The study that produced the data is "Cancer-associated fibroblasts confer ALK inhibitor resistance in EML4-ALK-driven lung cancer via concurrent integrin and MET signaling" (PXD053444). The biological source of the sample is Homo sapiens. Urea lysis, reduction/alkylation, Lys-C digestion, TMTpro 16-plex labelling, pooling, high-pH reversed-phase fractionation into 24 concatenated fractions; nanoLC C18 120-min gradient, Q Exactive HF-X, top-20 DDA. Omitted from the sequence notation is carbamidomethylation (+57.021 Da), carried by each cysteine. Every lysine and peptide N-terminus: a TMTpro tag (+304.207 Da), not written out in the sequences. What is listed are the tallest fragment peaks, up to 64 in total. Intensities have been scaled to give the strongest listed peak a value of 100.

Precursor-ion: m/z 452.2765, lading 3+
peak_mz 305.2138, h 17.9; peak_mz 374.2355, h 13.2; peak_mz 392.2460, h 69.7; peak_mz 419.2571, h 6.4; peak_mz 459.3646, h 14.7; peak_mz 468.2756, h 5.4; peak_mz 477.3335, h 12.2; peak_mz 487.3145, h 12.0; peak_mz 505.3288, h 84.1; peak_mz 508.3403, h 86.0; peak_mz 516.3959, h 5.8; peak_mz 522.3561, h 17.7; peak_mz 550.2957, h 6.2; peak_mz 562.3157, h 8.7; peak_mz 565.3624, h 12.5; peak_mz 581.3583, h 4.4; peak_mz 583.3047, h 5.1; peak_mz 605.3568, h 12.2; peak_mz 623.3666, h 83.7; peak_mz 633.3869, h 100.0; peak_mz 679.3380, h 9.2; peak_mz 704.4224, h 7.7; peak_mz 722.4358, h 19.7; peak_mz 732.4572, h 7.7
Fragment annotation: intact tag = 305.2138, b1 = 392.2460, a2 = 477.3335, b2-H2O = 487.3145, b2 = 505.3288, y2 = 508.3403, y3-H2O = 605.3568, y3 = 623.3666, b3 = 633.3869, y4-H2O = 704.4224, y4 = 722.4358, b4 = 732.4572
Proposed sequence: SIQVDGK 0.99
Chemical formula: C47[13C]14H105N11[15N]4O18; Precursor error: -2.7 ppm; Bonds covered: 5 of 6; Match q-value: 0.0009; Order not shown by the fragments: G6-K7